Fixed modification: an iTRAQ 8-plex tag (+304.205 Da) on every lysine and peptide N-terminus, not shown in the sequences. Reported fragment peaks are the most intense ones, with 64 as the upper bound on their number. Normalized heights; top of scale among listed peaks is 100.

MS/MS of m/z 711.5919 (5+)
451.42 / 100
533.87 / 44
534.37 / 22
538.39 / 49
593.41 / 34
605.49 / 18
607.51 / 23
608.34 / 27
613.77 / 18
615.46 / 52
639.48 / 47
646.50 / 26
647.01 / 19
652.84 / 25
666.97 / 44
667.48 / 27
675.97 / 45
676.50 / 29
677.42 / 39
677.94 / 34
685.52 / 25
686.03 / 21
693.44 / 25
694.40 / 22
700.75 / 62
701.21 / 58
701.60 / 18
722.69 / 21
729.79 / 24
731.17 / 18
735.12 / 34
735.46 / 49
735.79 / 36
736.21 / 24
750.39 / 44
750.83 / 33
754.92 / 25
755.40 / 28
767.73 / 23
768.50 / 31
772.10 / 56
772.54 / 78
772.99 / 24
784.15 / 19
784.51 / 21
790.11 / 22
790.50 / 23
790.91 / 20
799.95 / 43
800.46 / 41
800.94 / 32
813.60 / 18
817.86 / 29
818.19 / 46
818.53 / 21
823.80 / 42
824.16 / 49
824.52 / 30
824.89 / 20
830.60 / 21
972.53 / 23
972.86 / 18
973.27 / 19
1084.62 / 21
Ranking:
1. YFPDGTVTWQVDGKPLTTGIETSK isolated at M+1 (favoured)
2. YFPDGTVTWEVDGKPLTTGIETSK (outside chance)
The fragments do not clearly separate these candidates.
Neutral mass: 3552.923 Da (M+1 peak)
Peaks accounted for, taking the likeliest candidate: 451.42 y1 | 615.46 b2 | 538.39 y2 | 824.16 y17³⁺ | 639.48 y3 | 768.50 y4 | 1084.62 b7

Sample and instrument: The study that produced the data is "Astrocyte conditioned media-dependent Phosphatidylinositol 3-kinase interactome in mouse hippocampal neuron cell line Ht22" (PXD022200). The origin of the sample is Mus musculus. The study asks which proteins bind neuronal PI3K in response to astrocyte-secreted signals. Light formalin crosslinking, p85 PI3K immunoprecipitation, urea denaturation, TCEP/4-vinylpyridine, trypsin digest, iTRAQ 8plex, pooled; C18 pH 2 cleanup plus high-pH RP fractions; 260-min nano-LC C18, Orbitrap Fusion SPS-MS3 reporter quantification. Recorded for this sample: strain: Ht22; material: cells; extract: PI3K p85 immunoprecipitate; mixed channels: astrocyte conditioned media x3, cell-free media x3, blocking-peptide negative control. Proteolytic enzyme: trypsin. Setup: Orbitrap Fusion, CID. Fragments were measured at unit resolution, so match them within 0.5 m/z.